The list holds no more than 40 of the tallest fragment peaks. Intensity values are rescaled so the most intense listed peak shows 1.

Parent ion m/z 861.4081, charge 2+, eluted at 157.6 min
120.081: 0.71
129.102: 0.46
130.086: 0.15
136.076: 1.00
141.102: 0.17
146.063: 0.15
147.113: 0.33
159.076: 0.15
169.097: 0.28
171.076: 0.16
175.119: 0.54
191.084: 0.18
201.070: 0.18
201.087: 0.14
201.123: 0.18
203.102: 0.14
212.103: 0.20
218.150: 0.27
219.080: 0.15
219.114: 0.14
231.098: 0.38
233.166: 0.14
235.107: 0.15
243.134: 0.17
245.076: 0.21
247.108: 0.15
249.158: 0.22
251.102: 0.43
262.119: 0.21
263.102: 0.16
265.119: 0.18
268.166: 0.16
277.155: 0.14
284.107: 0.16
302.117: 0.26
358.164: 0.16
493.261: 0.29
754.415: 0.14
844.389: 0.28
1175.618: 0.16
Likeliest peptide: MSTEYLEDFLSSTAK (90%)
Mods: none; Calculated mass: 1720.7866 Da; Matched intensity: 42%; Backbone bonds with an ion: 4 of 14; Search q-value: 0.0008; Observed mass: 1720.802 Da; Order not fixed by the main ion series: M1-S2, T3-L10, S11-T13
Fragment ions:
120.081,imm(F)
129.102,y1-H2O
130.086,y1-NH3
136.076,imm(Y)
147.113,y1
191.084,a2
201.070,b2-H2O
201.123,y2-NH3
218.150,y2
219.080,b2
302.117,b3-H2O
493.261,y5

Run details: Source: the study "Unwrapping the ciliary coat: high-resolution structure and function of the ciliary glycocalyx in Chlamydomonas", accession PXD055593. The origin of the sample is Chlamydomonas reinhardtii. Recorded for this sample: strain: M32; genotype: wild type; material: isolated cilia. The peptides result from digestion with trypsin. MS/MS on Q Exactive HF, fragmentation by HCD.